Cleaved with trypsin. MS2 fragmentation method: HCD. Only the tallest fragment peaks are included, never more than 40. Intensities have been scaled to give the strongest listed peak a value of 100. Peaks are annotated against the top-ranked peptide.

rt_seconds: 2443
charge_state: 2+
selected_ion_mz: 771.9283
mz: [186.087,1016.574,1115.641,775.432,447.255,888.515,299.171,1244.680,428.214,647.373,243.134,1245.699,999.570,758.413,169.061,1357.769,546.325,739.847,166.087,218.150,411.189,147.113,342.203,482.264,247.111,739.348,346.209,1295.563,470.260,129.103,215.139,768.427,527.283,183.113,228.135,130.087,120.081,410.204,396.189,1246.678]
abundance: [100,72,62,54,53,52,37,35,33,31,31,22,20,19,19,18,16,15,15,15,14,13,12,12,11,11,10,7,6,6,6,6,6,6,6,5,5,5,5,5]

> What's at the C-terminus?
K = lysine.

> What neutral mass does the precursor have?
Multiplying (m/z − 1.00728) by 2 gives a neutral mass of 1541.842 Da.

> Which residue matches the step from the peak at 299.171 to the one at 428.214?
The two peaks differ by 129.043; this matches glutamate (E), residue mass 129.043.

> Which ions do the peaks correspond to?
m/z 147.113: y1 +K
m/z 218.150: y2 +A
m/z 346.209: y3 +Q
m/z 447.255: y4 +T
m/z 546.325: y5 +V
m/z 647.373: y6 +T
m/z 775.432: y7 +Q
m/z 888.515: y8 +I
m/z 1016.574: y9 +Q
m/z 1115.641: y10 +V
m/z 1244.680: y11 +E
m/z 1357.769: y12 +L
m/z 186.087: b2 +GQ
m/z 299.171: b3 +L
m/z 428.214: b4 +E
m/z 527.283: b5 +V
m/z 768.427: b7 +QI
m/z 129.103: y1-H2O
m/z 130.087: y1-NH3
m/z 169.061: b2-NH3
m/z 410.204: b4-H2O
m/z 411.189: b4-NH3
m/z 215.139: internal LE-CO
m/z 228.135: internal VQ
m/z 243.134: internal LE
m/z 342.203: internal LEV
m/z 470.260: internal QLEV

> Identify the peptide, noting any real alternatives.
GQLEVQIQTVTQAK
P(correct): 99%